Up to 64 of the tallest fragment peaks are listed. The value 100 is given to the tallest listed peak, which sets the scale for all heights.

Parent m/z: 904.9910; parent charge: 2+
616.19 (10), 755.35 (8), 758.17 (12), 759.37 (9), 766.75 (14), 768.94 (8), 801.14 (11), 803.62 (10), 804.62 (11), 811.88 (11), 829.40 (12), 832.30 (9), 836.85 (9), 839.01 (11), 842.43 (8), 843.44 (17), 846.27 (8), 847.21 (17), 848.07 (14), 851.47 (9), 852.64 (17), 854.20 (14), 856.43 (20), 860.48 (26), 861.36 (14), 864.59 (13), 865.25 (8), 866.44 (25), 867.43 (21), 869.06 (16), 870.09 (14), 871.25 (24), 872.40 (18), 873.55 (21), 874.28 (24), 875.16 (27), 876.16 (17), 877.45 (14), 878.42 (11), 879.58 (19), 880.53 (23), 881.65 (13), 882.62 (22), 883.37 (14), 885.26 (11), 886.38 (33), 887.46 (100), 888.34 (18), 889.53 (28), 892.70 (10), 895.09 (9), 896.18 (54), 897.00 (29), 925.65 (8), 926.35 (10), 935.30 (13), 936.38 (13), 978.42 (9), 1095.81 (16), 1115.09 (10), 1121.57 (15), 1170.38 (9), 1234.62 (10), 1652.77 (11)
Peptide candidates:
* RPAGGSLGAVSPALSGGQAR (prob. 0.90)
Molecular formula: C75H129N27O25; Monoisotopic mass: 1807.9653 Da; Bond coverage: 5 of 19; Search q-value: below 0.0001; From protein: Ras-related protein Rab-12 (Rab12, P35283); Location: 10-29; Protein's organism: Mus musculus
Peak labels: y9 at 856.43, b10 at 866.44, precursor-H2O²⁺ at 896.18, b13 at 1121.57, b14 at 1234.62, y19 at 1652.77

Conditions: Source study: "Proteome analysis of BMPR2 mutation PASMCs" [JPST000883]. The material is from Mus musculus. Experimental condition: material: pulmonary artery smooth muscle cells; treatment: hypoxia. The peptides come from proteins digested with trypsin. Measurements were performed with Orbitrap Fusion ETD as the instrument. Fragments were measured at unit resolution, so match them within 0.5 m/z.